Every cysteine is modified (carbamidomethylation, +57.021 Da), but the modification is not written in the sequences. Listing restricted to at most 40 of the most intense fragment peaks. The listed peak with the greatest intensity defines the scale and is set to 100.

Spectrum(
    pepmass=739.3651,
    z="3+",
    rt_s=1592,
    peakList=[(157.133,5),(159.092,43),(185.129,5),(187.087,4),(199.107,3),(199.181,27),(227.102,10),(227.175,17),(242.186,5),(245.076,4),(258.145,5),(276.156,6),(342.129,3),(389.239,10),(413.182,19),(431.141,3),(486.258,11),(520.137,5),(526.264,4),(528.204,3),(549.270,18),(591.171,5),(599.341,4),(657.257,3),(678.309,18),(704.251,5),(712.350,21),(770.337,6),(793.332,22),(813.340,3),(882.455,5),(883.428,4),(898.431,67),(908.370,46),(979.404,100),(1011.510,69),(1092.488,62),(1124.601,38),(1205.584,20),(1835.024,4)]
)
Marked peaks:
979.404: y8
1011.510: b8
898.431: b7
1092.488: y9
908.370: y7
159.092: imm(W)
1124.601: b9
199.181: IL-CO internal
793.332: y6
712.350: b6
1205.584: y10
413.182: PEW internal
549.270: y4
678.309: y5
227.175: IL internal
486.258: b4
227.102: PE internal
389.239: y3
276.156: y2
242.186: b2
157.133: IA-CO internal
520.137: DDEC internal
258.145: y2-H2O
185.129: IA internal
526.264: PEWI internal
245.076: ED internal
431.141: ADDE internal
199.107: PE-CO internal
342.129: EDP internal
Candidate peptides:
- LKEDPEWILIADDECLEK: uncertain
- LKEDPEWLLIADDECLEK: uncertain
These differ only by I and L, which have the same mass.
Observed mass: 2215.073 Da

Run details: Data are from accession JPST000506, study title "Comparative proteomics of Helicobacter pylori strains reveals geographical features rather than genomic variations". Conditions of this sample: organism: Helicobacter pylori. Peptides were produced with trypsin as the protease.